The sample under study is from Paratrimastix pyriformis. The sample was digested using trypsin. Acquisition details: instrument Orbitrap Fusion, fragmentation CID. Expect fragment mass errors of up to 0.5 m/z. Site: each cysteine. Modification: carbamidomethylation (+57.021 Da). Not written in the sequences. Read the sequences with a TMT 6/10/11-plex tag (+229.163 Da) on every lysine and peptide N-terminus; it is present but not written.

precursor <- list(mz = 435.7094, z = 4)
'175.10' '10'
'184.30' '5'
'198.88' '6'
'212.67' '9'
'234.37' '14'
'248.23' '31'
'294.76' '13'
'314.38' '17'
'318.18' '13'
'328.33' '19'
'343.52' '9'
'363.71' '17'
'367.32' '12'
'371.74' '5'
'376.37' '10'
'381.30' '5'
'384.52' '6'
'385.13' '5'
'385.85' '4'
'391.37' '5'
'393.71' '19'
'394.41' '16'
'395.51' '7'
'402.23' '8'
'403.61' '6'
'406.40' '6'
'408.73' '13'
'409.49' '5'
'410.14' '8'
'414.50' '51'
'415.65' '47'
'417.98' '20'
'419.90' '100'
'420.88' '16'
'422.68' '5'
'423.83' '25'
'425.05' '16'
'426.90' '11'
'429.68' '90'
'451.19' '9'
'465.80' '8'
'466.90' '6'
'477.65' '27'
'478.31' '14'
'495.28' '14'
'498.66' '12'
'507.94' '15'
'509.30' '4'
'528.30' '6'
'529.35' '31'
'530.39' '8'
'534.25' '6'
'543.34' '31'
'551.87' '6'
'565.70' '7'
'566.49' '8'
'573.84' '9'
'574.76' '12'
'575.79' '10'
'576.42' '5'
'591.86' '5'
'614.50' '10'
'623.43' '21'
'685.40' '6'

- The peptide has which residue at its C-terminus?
  That is arginine (R).

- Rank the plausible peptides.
  HGACALDTPHM[Oxidation]ER (near certain)

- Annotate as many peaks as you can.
  y_1 (175.10) | b_2^2 (212.67) | b_3^2 (248.23) | y_4^2 (294.76) | b_4^2 (328.33) | b_5^2 (363.71) | b_1 (367.32) | y_6^2 (393.71) | y_3 or y_7^2 (451.19) | b_7^2 (477.65) | b_3 (495.28) | y_8^2 (507.94) | b_8^2 (528.30) | y_9^2 (543.34) | y_10^2 (623.43) | y_5 (685.40)

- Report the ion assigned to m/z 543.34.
  m/z 543.34 is y_9^2: the last 9 residues (ALDTPHMER), charge 2+.